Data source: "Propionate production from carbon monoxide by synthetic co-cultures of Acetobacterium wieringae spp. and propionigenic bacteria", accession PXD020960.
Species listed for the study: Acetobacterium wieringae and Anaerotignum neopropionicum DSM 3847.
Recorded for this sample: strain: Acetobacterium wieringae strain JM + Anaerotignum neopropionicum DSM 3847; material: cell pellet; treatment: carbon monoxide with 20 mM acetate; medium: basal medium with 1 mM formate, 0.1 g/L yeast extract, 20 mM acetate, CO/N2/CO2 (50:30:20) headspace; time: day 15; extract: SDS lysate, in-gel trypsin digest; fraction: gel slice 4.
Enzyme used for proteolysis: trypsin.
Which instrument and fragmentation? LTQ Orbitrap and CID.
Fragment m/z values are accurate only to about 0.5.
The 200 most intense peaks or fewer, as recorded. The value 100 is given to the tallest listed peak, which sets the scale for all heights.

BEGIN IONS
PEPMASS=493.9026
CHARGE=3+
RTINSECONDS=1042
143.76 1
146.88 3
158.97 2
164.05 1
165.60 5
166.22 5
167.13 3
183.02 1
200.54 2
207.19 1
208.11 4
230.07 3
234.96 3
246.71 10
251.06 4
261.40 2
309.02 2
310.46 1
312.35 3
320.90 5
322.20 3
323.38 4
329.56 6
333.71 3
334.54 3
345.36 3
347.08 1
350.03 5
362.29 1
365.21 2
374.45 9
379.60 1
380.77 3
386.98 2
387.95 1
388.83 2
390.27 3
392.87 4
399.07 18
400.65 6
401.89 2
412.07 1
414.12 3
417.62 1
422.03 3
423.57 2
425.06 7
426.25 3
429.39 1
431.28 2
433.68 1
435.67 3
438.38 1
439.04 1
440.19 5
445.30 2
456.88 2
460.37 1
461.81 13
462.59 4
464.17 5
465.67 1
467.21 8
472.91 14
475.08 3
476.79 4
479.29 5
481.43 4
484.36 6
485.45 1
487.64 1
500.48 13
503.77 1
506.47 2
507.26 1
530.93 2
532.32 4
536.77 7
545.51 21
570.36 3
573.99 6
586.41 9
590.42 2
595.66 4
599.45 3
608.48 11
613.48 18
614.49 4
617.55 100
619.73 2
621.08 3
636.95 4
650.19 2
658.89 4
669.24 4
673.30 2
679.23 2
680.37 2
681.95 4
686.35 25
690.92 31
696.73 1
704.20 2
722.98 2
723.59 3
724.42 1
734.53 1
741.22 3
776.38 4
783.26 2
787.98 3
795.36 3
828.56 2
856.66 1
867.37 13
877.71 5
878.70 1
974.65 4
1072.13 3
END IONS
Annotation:
617.55  y11^2
690.92  y12^2
686.35  b7-H2O
545.51  y9^2
613.48  y5
399.07  y3
500.48  y4
867.37  b8
608.48  y11-H2O^2
614.49  y5 M+1
776.38  y6
974.65  y8
704.20  b7
388.83  y6^2
Call: VM(ox)SGDPTYITSHR
ID confidence: firm
PTMs: oxidation on M2
Chemical formula: C62H98N18O22S
Mass error: +2.4 ppm
Intensity explained: 44%
Bonds covered: 8 of 12
Specificity: one end was not made by the enzyme
Stretches of unproven order: S3-G4, P6-T7, S11-R13